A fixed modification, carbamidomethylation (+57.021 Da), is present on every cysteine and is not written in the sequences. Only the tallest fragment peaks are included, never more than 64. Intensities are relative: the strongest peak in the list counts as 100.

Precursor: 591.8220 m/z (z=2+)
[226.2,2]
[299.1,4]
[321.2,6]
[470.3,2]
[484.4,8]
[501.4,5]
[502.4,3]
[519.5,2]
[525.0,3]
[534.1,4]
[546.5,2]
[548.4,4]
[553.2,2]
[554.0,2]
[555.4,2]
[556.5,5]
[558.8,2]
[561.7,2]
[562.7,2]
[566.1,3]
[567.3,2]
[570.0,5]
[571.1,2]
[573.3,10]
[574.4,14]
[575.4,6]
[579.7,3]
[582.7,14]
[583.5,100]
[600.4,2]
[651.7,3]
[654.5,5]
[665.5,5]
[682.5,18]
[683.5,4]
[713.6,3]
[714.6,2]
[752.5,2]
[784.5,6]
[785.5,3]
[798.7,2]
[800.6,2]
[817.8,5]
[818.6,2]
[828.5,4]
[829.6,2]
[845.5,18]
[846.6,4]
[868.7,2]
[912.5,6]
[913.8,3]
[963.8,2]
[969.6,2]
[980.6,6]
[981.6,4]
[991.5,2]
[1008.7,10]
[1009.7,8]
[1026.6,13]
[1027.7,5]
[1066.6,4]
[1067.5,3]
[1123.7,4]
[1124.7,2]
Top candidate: RNQALVYYR (99%)
Mods: none; Monoisotopic mass: 1181.6305 Da; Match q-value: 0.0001; Measured neutral mass: 1181.629 Da; Residues whose order the peaks leave open: none
Peak identities: 501.4: y3 | 600.4: y4 | 713.6: y5 | 784.5: y6 | 912.5: y7 | 1026.6: y8 | 470.3: b4 | 682.5: b6 | 845.5: b7 | 1008.7: b8 | 321.2: y2-NH3 | 484.4: y3-NH3 | 665.5: b6-NH3 | 828.5: b7-NH3 | 991.5: b8-NH3 | 654.5: a6 | 980.6: a8 | 582.7: precursor-H2O 2+ | 683.5: b6 isotope | 785.5: y6 isotope | 829.6: b7-NH3 isotope | 846.6: b7 isotope | 1027.7: y8 isotope

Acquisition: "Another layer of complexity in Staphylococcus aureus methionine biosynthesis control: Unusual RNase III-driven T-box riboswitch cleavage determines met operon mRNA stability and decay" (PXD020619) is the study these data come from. This one is from Staphylococcus aureus subsp. aureus str. Newman. Digestion of the proteins employed trypsin. Method used for fragmentation: CID. Fragment tolerance: 0.5 m/z.